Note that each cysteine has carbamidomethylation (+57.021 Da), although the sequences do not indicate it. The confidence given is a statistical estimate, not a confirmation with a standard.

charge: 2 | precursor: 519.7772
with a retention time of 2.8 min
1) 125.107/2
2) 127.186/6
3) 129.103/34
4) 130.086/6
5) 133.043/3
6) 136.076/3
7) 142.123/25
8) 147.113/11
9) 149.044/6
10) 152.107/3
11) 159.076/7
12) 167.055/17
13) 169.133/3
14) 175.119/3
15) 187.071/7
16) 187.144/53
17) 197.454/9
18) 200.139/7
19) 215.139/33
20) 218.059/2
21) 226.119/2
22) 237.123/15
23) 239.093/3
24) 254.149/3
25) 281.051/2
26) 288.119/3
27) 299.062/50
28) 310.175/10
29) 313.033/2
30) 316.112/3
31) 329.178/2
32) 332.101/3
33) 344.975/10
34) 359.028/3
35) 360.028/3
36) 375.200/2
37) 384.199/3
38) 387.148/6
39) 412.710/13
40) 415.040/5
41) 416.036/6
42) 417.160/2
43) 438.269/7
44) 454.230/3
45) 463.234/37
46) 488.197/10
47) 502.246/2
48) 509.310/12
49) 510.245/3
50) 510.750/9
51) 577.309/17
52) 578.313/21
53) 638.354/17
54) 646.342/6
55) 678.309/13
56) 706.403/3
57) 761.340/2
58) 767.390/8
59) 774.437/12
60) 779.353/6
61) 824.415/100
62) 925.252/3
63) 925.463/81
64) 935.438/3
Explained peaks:
m/z 129.103: y1-H2O
m/z 130.086: y1-NH3
m/z 136.076: immonium Y
m/z 147.113: y1
m/z 159.076: internal TG
m/z 187.071: internal GE
m/z 187.144: a2
m/z 200.139: internal AK
m/z 215.139: b2
m/z 254.149: b3-H2O
m/z 288.119: internal TGE
m/z 310.175: y2
m/z 316.112: internal GEE
m/z 375.200: y6-H2O++
m/z 384.199: y6++
m/z 387.148: internal GEEA
m/z 412.710: y7++
m/z 417.160: internal TGEE
m/z 438.269: y3
m/z 454.230: y8-H2O++
m/z 463.234: y8++
m/z 509.310: y4
m/z 638.354: y5
m/z 767.390: y6
m/z 824.415: y7
m/z 925.463: y8
Peptide: ITGEEAKYK
ID confidence: 99%
Molecular formula: C46H75N11O16
Monoisotopic mass: 1037.5393 Da
Explained intensity: 61%
Bonds covered: 8 of 8
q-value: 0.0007
Stretches of unproven order: none

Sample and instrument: Digestion protease: trypsin. Note that fragmentation was by HCD.